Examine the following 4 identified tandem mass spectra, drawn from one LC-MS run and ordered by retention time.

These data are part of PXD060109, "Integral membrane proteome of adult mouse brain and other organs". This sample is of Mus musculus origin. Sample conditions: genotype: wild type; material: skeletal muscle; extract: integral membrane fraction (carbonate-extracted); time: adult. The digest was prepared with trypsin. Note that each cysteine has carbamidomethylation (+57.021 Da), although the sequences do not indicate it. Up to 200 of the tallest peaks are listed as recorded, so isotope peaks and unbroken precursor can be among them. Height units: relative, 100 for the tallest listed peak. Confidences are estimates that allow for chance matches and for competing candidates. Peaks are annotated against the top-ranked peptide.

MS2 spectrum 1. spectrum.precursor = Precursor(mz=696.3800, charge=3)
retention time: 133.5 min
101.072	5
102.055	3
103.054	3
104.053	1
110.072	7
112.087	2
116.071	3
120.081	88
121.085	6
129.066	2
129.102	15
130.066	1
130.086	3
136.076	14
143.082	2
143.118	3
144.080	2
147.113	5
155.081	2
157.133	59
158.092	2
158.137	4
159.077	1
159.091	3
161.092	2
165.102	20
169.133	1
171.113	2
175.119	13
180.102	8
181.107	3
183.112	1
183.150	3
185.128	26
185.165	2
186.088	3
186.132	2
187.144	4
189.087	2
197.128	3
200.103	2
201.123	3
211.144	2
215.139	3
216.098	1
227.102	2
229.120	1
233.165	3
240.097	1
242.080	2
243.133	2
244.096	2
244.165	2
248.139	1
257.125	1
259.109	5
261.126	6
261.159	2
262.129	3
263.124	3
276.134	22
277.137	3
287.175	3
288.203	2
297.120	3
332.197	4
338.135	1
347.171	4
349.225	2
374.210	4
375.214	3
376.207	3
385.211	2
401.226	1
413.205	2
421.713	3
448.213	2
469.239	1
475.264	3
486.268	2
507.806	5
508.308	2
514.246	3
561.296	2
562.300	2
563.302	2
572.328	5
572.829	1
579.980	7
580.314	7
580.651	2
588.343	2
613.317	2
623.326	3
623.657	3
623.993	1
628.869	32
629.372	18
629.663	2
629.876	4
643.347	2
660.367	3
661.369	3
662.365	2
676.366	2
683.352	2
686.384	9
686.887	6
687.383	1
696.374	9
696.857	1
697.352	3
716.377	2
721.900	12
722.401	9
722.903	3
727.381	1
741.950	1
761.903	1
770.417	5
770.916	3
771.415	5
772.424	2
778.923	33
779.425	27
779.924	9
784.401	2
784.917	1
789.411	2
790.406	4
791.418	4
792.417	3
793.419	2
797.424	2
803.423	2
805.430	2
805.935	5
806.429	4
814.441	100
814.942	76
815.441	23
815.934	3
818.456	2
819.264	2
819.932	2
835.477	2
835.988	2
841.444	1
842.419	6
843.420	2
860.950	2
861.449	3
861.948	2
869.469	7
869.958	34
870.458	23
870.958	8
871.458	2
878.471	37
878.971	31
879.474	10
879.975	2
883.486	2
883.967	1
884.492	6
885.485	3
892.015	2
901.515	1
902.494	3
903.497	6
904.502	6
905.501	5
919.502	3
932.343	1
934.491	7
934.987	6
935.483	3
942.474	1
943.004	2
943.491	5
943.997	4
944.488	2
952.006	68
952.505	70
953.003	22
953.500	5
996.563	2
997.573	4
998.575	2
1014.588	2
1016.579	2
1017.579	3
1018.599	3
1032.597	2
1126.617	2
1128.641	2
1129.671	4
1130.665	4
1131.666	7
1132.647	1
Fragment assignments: 175.12 -> y1 +R, 901.52 -> y7, 507.81 -> y8++ +L, 572.33 -> y9++ +E, 628.87 -> y10++ +L, 686.38 -> y11++ +D, 721.90 -> y12++ +A, 778.92 -> y13++ +N, 814.44 -> y14++ +A, 878.47 -> y15++ +Q, 952.01 -> y16++ +F, 185.13 -> b2 +AI, 332.20 -> b3 +F, 716.38 -> b7, 158.09 -> y1-NH3, 401.23 -> y3-NH3, 643.35 -> y5-NH3, 771.42 -> y6-NH3, 884.49 -> y7-NH3, 997.57 -> y8-NH3, 1126.62 -> y9-NH3, 805.43 -> y14-H2O++, 805.94 -> y14-NH3++, 869.47 -> y15-H2O++, 869.96 -> y15-NH3++, 943.00 -> y16-H2O++, 943.49 -> y16-NH3++, 157.13 -> a2, 183.11 -> internal LS-H2O, 186.09 -> internal AN, 200.10 -> internal QA, 201.12 -> internal LS, 215.14 -> internal LE-CO, 229.12 -> internal DL, 233.17 -> internal IF-CO, 243.13 -> internal LE, 248.14 -> internal FQ-CO, 257.13 -> internal ANA, 261.16 -> internal IF, 276.13 -> internal FQ, 347.17 -> internal FQA, 486.27 -> internal ELSR, 101.07 -> immonium Q, 102.06 -> immonium E, 112.09 -> immonium R-NH3, 120.08 -> immonium F, 121.09 -> immonium F isotope, 158.14 -> a2 isotope, 186.13 -> b2 isotope, 277.14 -> internal FQ isotope, 508.31 -> y8++ isotope, 572.83 -> y9++ isotope, 629.37 -> y10++ isotope, 629.88 -> y10++ 2nd isotope, 686.89 -> y11++ isotope, 687.38 -> y11++ 2nd isotope, 722.40 -> y12++ isotope, 722.90 -> y12++ 2nd isotope, 772.42 -> y6-NH3 isotope, 779.43 -> y13++ isotope, 779.92 -> y13++ 2nd isotope, 806.43 -> y14-NH3++ isotope, 814.94 -> y14++ isotope, 815.44 -> y14++ 2nd isotope, 870.46 -> y15-NH3++ isotope, 870.96 -> y15-NH3++ 2nd isotope, 871.46 -> y15-NH3++ 3rd isotope, 878.97 -> y15++ isotope, 879.47 -> y15++ 2nd isotope, 879.98 -> y15++ 3rd isotope, 944.00 -> y16-NH3++ isotope, 952.51 -> y16++ isotope, 953.00 -> y16++ 2nd isotope, 953.50 -> y16++ 3rd isotope, 998.58 -> y8-NH3 isotope
What it could be:
1) AIFQANADLELLQELSRR [0.99]
Likely interfering peptide: LM[+15.9949]LLLEVISGER, charge 2, m/z 694.89; its peaks: 261.13 -> b2, 374.21 -> b3, 448.21 -> y4, 561.30 -> y5, 660.37 -> y6, 789.41 -> y7, 902.49 -> y8

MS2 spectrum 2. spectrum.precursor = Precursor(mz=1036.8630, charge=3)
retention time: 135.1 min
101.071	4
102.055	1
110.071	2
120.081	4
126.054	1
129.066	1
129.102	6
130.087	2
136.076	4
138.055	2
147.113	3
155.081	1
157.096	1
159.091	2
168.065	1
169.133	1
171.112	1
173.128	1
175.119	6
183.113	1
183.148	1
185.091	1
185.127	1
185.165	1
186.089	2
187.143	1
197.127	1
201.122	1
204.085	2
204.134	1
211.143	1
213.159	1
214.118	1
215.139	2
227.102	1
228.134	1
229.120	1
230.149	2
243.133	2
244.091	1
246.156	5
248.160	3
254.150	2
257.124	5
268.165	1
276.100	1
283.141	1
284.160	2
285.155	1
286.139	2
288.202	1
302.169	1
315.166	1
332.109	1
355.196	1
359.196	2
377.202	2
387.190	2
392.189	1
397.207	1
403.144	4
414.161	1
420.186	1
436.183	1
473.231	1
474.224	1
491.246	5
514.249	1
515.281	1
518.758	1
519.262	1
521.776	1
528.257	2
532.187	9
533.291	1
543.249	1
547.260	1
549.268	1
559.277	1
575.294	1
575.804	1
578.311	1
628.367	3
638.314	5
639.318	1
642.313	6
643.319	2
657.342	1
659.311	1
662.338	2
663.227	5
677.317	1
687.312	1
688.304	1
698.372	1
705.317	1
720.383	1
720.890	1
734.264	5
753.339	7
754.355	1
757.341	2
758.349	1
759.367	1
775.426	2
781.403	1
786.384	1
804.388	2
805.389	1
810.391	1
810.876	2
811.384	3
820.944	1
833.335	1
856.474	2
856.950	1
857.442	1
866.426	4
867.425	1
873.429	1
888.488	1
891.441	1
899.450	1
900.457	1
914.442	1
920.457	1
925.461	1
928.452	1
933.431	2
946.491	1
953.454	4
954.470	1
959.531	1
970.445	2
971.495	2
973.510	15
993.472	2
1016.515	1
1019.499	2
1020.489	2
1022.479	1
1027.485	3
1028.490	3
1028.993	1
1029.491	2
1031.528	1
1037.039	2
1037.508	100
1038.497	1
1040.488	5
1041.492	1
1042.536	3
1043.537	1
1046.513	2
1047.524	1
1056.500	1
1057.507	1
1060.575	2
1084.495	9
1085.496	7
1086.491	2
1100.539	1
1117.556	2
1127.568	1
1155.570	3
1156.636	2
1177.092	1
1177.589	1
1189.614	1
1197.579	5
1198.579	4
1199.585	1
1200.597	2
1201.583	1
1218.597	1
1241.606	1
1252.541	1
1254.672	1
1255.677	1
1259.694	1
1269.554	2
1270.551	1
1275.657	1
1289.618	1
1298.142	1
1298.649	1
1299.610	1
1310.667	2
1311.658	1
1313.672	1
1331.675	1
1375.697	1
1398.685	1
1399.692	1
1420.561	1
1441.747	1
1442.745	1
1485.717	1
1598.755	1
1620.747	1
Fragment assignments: 175.12 -> y1 +R, 642.31 -> y5, 757.34 -> y6 +D, 970.45 -> y9 +GGV, 1027.49 -> y10 +G, 514.25 -> y10++, 1084.50 -> y11 +G, 1197.58 -> y12 +L, 1310.67 -> y13 +L, 1598.76 -> y16 +NSS, 286.14 -> b3 +GDI, 387.19 -> b4 +T, 515.28 -> b5 +K, 628.37 -> b6 +L, 856.47 -> b8 +EV, 971.50 -> b9 +D, 1042.54 -> b10 +A, 521.78 -> b10++, 578.31 -> b11++ +I, 1254.67 -> b12 +V, 720.38 -> b14++ +NA, 954.47 -> b9-NH3, 891.44 -> b18-NH3++, 214.12 -> internal GGV, 228.13 -> internal LGG, 257.12 -> internal NAA, 285.16 -> internal VNA, 102.06 -> immonium E, 110.07 -> immonium H, 643.32 -> y5 isotope, 720.89 -> b14++ isotope, 758.35 -> y6 isotope, 1028.49 -> y10 isotope, 1029.49 -> y10 2nd isotope, 1043.54 -> b10 isotope, 1085.50 -> y11 isotope, 1086.49 -> y11 2nd isotope, 1198.58 -> y12 isotope, 1199.59 -> y12 2nd isotope, 1255.68 -> b12 isotope
What it could be:
1) GDITKLEVDAIVNAANSSLLGGGGVDGCIHR [0.99]

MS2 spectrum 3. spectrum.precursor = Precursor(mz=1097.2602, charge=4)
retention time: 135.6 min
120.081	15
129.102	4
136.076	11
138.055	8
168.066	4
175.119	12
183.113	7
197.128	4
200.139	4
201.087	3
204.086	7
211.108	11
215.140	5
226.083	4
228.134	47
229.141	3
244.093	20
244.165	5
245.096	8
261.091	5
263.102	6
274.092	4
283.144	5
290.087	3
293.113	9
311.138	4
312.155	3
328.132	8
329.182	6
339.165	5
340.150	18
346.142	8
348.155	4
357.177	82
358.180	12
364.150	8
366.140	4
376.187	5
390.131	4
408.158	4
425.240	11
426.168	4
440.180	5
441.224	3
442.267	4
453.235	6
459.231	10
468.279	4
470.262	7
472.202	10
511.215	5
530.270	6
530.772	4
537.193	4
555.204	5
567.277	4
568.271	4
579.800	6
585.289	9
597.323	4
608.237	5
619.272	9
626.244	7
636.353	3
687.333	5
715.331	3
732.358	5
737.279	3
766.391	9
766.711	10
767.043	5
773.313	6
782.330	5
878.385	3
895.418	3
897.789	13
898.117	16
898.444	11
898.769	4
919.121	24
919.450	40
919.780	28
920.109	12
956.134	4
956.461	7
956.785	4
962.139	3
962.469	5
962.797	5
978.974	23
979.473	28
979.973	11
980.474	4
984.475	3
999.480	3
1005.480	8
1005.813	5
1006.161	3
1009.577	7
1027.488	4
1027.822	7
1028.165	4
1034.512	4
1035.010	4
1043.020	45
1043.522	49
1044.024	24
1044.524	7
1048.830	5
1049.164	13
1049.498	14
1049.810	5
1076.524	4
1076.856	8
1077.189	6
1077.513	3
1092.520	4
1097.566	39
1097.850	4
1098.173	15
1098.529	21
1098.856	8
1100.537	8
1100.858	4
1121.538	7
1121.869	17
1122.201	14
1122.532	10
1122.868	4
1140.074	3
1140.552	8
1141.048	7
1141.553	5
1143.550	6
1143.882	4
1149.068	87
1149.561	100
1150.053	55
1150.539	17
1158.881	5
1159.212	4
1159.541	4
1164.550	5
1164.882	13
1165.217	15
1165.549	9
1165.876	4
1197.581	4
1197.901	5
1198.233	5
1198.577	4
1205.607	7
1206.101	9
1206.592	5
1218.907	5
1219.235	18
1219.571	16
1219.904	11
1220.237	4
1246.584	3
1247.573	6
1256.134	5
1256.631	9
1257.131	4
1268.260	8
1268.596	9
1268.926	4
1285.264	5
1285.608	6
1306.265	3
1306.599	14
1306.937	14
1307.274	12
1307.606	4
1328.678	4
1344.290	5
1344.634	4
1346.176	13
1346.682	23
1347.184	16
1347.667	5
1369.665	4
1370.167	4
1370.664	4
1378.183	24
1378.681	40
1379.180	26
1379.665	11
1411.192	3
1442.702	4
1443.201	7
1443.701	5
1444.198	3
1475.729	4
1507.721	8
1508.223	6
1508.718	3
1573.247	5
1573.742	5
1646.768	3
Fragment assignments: 175.12 -> y1 +R, 468.28 -> y3 +HR, 597.32 -> y4 +E, 530.27 -> y8++, 579.80 -> y9++ +V, 636.35 -> y10++ +I, 978.97 -> y16++, 1043.02 -> y17++ +K, 1100.54 -> y18++ +D, 1149.07 -> y19++ +P, 766.39 -> y19+++, 1205.61 -> y20++ +I, 1256.13 -> y21++ +T, 1378.18 -> y23++ +PM[+15.9949], 919.12 -> y23+++, 1442.70 -> y24++ +E, 962.14 -> y24+++, 1048.83 -> y26+++ +ME, 1121.54 -> y28+++ +AF, 1164.55 -> y29+++ +E, 1218.91 -> y30+++ +Y, 1306.27 -> y32+++ +DF, 228.13 -> b2 +LN, 357.18 -> b3 +E, 470.26 -> b4 +I, 585.29 -> b5 +D, 732.36 -> b6 +F, 895.42 -> b7 +Y, 1034.51 -> y17-NH3++, 1140.07 -> y19-H2O++, 1140.55 -> y19-NH3++, 1346.18 -> y23-CH4SO++, 1369.67 -> y23-NH3++, 211.11 -> b2-NH3, 339.17 -> b3-H2O, 340.15 -> b3-NH3, 453.24 -> b4-NH3, 567.28 -> b5-H2O, 568.27 -> b5-NH3, 715.33 -> b6-NH3, 878.39 -> b7-NH3, 200.14 -> a2, 329.18 -> a3, 442.27 -> a4, 197.13 -> internal TI-H2O, 201.09 -> internal EA, 215.14 -> internal TI, 226.08 -> internal NE-H2O, 244.09 -> internal NE, 245.10 -> internal PM[+15.9949], 261.09 -> internal ME, 263.10 -> internal DF, 283.14 -> internal FY-CO, 293.11 -> internal YE, 311.14 -> internal FY, 328.13 -> internal PM[+15.9949]T-H2O, 346.14 -> internal PM[+15.9949]T, 348.16 -> internal EAF, 364.15 -> internal YEA, 376.19 -> internal IDF, 390.13 -> internal MEE, 408.16 -> internal FME, 426.17 -> internal DFY, 440.18 -> internal FYE, 459.23 -> internal PM[+15.9949]TI, 472.20 -> internal NEID, 120.08 -> immonium F, 136.08 -> immonium Y, 358.18 -> b3 isotope, 530.77 -> y8++ isotope, 919.45 -> y23+++ isotope, 919.78 -> y23+++ 2nd isotope, 920.11 -> y23+++ 3rd isotope, 962.47 -> y24+++ isotope, 962.80 -> y24+++ 2nd isotope, 979.47 -> y16++ isotope, 979.97 -> y16++ 2nd isotope, 980.47 -> y16++ 3rd isotope, 1035.01 -> y17-NH3++ isotope, 1043.52 -> y17++ isotope, 1044.02 -> y17++ 2nd isotope, 1044.52 -> y17++ 3rd isotope, 1049.16 -> y26+++ isotope, 1049.50 -> y26+++ 2nd isotope, 1121.87 -> y28+++ isotope, 1122.20 -> y28+++ 2nd isotope, 1122.53 -> y28+++ 3rd isotope, 1141.05 -> y19-NH3++ isotope, 1141.55 -> y19-NH3++ 2nd isotope, 1149.56 -> y19++ isotope, 1150.05 -> y19++ 2nd isotope, 1164.88 -> y29+++ isotope, 1165.22 -> y29+++ 2nd isotope, 1165.55 -> y29+++ 3rd isotope, 1206.10 -> y20++ isotope, 1219.24 -> y30+++ isotope, 1219.57 -> y30+++ 2nd isotope, 1219.90 -> y30+++ 3rd isotope, 1256.63 -> y21++ isotope, 1257.13 -> y21++ 2nd isotope, 1306.60 -> y32+++ isotope, 1306.94 -> y32+++ 2nd isotope, 1307.27 -> y32+++ 3rd isotope, 1346.68 -> y23-CH4SO++ isotope, 1347.18 -> y23-CH4SO++ 2nd isotope, 1370.17 -> y23-NH3++ isotope, 1370.66 -> y23-NH3++ 2nd isotope, 1378.68 -> y23++ isotope, 1379.18 -> y23++ 2nd isotope, 1443.20 -> y24++ isotope, 1443.70 -> y24++ 2nd isotope, 1444.20 -> y24++ 3rd isotope
What it could be:
1) LNEIDFYEAFMEEPM[+15.9949]TIPDKPNSEEEIVSFVEEHRR [0.95]

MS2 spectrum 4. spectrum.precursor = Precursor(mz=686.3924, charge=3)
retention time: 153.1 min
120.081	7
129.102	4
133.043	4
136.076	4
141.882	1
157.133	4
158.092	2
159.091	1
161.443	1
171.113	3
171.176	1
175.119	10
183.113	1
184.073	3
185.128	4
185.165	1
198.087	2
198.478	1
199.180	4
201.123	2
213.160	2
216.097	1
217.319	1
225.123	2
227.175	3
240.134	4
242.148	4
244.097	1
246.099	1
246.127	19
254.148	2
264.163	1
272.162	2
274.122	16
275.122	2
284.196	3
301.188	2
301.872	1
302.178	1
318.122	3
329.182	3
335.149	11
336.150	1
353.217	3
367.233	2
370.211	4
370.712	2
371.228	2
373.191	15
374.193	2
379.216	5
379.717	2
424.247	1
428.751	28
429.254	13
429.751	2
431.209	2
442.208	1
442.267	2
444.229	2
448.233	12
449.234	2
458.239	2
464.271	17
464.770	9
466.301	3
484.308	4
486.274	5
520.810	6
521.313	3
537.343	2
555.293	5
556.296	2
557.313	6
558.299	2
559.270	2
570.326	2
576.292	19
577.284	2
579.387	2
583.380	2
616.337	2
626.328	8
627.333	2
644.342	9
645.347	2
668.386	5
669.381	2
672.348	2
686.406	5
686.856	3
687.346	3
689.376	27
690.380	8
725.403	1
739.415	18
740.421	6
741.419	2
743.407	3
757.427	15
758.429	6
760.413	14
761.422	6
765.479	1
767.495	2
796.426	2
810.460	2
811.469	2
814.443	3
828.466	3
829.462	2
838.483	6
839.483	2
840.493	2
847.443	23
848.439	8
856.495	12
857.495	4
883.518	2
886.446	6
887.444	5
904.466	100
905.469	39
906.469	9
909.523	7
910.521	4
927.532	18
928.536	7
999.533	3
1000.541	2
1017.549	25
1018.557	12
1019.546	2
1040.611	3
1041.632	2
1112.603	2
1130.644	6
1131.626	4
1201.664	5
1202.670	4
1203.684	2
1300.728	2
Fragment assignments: 175.12 -> y1 +R, 335.15 -> y2 +C, 448.23 -> y3 +L, 576.29 -> y4 +Q, 689.38 -> y5 +L, 760.41 -> y6 +A, 847.44 -> y7 +S, 904.47 -> y8 +G, 1017.55 -> y9 +L, 1130.64 -> y10 +L, 1201.66 -> y11 +A, 1300.73 -> y12 +V, 274.12 -> b2 +CL, 373.19 -> b3 +V, 486.27 -> b4 +L, 557.31 -> b5 +A, 644.34 -> b6 +S, 757.43 -> b7 +L, 856.50 -> b8 +V, 927.53 -> b9 +A, 1040.61 -> b10 +L, 158.09 -> y1-NH3, 318.12 -> y2-NH3, 431.21 -> y3-NH3, 559.27 -> y4-NH3, 672.35 -> y5-NH3, 999.53 -> y9-H2O, 883.52 -> y17-H2O++, 626.33 -> b6-H2O, 739.42 -> b7-H2O, 838.48 -> b8-H2O, 909.52 -> b9-H2O, 133.04 -> a1, 246.13 -> a2, 157.13 -> internal LA-CO, 171.11 -> internal VA, 183.11 -> internal SL-H2O, 185.13 -> internal LA, 185.17 -> internal LV-CO, 198.09 -> internal GSA-H2O, 199.18 -> internal LL-CO, 201.12 -> internal SL, 213.16 -> internal LV, 216.10 -> internal GSA, 227.18 -> internal LL, 242.15 -> internal LQ, 254.15 -> internal LAS-H2O, 272.16 -> internal LAS, 284.20 -> internal VLA, 329.18 -> internal LGSA, 371.23 -> internal VLAS, 275.12 -> b2 isotope, 336.15 -> y2 isotope, 374.19 -> b3 isotope, 449.23 -> y3 isotope, 627.33 -> b6-H2O isotope, 645.35 -> b6 isotope, 690.38 -> y5 isotope, 740.42 -> b7-H2O isotope, 741.42 -> b7-H2O 2nd isotope, 758.43 -> b7 isotope, 761.42 -> y6 isotope, 839.48 -> b8-H2O isotope, 840.49 -> b8-H2O 2nd isotope, 848.44 -> y7 isotope, 857.50 -> b8 isotope, 905.47 -> y8 isotope, 906.47 -> y8 2nd isotope, 910.52 -> b9-H2O isotope, 928.54 -> b9 isotope, 1000.54 -> y9-H2O isotope, 1018.56 -> y9 isotope, 1202.67 -> y11 isotope, 1203.68 -> y11 2nd isotope
What it could be:
1) CLVLASLVALLGSALQLCR [0.99]